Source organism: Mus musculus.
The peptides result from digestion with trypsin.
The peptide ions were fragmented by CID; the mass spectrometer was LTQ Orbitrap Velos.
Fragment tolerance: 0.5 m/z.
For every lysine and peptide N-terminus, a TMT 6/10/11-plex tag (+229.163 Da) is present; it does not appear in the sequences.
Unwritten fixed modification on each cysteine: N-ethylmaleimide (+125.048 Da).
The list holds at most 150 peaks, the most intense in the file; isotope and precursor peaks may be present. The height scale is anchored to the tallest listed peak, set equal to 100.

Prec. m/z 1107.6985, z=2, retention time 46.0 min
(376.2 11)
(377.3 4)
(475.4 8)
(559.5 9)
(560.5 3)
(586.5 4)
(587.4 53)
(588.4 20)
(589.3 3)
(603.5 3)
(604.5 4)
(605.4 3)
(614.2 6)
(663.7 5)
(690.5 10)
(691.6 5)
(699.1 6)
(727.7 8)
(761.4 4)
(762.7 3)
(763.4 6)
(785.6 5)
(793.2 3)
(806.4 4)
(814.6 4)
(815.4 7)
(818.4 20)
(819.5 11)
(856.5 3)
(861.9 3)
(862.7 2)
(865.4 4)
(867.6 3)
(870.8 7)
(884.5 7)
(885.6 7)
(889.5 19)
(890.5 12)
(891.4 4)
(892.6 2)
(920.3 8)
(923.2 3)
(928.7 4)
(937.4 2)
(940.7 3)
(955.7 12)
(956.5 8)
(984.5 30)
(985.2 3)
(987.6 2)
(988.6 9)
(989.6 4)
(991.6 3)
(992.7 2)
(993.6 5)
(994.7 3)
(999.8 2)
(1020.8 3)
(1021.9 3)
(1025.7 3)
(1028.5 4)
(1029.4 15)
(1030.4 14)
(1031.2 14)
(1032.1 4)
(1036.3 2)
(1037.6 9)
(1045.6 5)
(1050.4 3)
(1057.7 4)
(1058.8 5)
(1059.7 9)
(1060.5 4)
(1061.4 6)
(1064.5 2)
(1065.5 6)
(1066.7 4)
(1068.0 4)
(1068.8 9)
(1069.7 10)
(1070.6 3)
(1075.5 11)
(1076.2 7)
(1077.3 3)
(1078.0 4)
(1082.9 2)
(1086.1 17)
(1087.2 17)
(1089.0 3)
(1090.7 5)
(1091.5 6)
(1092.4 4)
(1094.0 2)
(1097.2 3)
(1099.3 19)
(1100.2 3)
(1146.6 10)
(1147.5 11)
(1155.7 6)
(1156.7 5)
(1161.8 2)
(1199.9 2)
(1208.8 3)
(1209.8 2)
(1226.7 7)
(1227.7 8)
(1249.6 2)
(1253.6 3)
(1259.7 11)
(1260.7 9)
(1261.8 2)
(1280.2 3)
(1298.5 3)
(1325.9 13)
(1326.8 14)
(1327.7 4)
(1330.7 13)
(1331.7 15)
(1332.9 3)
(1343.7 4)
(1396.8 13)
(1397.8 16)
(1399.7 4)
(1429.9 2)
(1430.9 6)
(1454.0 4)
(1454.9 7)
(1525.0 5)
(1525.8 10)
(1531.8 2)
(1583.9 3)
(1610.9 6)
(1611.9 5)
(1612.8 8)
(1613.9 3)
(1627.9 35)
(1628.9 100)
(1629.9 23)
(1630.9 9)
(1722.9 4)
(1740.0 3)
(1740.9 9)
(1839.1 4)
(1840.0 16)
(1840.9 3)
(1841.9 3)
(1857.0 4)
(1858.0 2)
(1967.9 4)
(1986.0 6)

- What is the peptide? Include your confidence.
  1. KPTVALSAVAGASQVK, 99%

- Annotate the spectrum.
  587.4 b1; 1627.9 y15; 588.4 b1 isotope; 818.4 y6; 889.5 y7; 1396.8 b10; 1330.7 y12; 1325.9 b9; 890.5 y7 isotope; 955.7 b5; 376.2 y1; 1259.7 y11; 819.5 y6 isotope; 1146.6 y10; 690.5 y4; 1068.8 b6; 988.6 y8; 1260.7 y11 isotope; 559.5 a1; 1059.7 y9; 475.4 y2; 956.5 b5 isotope; 884.5 b4; 1226.7 b8; 1155.7 b7; 1610.9 y15-NH3; 1156.7 b7 isotope; 691.6 y4 isotope; 1525.0 b12; 785.6 b3; 761.4 y5; 1722.9 b14-NH3; 989.6 y8 isotope; 1060.5 y9 isotope; 1839.1 b15; 1454.0 b11; 377.3 y1 isotope; 856.5 a4; 603.5 y3; 1208.8 b8-H2O; 1740.0 b14; 1583.9 a13

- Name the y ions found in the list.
  y1, y2, y3, y4, y5, y6, y7, y8, y9, y10, y11, y12 and y15.

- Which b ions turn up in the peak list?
  b1, b3, b4, b5, b6, b7, b8, b9, b10, b11, b12, b14 and b15.

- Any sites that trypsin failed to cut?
  None were missed.

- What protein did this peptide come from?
  GATOR2 complex protein WDR59 (Wdr59, Q8C0M0), residues 140 to 155.